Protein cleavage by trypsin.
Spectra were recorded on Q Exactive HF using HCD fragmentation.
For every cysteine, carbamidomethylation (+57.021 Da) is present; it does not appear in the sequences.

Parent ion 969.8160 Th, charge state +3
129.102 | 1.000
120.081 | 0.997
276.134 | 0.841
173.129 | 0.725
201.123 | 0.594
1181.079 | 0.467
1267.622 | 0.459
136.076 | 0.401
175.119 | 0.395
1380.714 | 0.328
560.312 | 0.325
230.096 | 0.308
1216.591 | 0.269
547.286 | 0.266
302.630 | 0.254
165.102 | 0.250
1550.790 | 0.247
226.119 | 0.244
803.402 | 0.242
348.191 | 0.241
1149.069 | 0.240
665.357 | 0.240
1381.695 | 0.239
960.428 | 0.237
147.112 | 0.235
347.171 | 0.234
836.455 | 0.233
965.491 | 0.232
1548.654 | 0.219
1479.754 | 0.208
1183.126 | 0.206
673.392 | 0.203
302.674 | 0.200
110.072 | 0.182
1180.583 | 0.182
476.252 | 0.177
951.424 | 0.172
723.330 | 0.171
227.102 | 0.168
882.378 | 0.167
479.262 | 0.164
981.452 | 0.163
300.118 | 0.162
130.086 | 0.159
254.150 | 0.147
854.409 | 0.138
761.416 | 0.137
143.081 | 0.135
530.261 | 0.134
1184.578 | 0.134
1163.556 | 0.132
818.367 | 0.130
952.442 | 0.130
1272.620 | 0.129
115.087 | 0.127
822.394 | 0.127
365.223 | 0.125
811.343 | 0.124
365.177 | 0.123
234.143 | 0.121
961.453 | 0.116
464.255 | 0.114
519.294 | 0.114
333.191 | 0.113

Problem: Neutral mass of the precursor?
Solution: Neutral mass: 2906.426 Da; formula: (m/z − 1.00728) × 3.

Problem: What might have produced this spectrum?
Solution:
1) SLFQAPM(ox)GDGTHVAVLSSQEYISQGLR [almost certain]

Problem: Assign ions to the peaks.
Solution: 120.081 [immonium F], 276.134 [int(FQ)], 173.129 [a2], 201.123 [b2], 1181.079 [y22^2+], 1267.622 [y11], 136.076 [immonium Y], 175.119 [y1], 1380.714 [y12], 560.312 [y5], 1216.591 [y23^2+], 547.286 [b5], 1550.790 [y14], 348.191 [b3], 1149.069 [y22-CH4SO^2+], 347.171 [int(FQA)], 836.455 [y7], 965.491 [y8], 1479.754 [y13], 673.392 [y6], 110.072 [immonium H], 1180.583 [y10], 476.252 [b4], 530.261 [b5-NH3], 1163.556 [y10-NH3]

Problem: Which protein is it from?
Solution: Ribulose bisphosphate carboxylase/oxygenase activase, chloroplastic (LOC100836073, I1IJ15), residues 85 to 111.

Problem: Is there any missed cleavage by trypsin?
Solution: The peptide contains none.

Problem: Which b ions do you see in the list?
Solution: b2, b3, b4 and b5.

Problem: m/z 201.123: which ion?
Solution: The peak at m/z 201.123 belongs to b2, i.e. the first 2 residues (SL), charge 1+.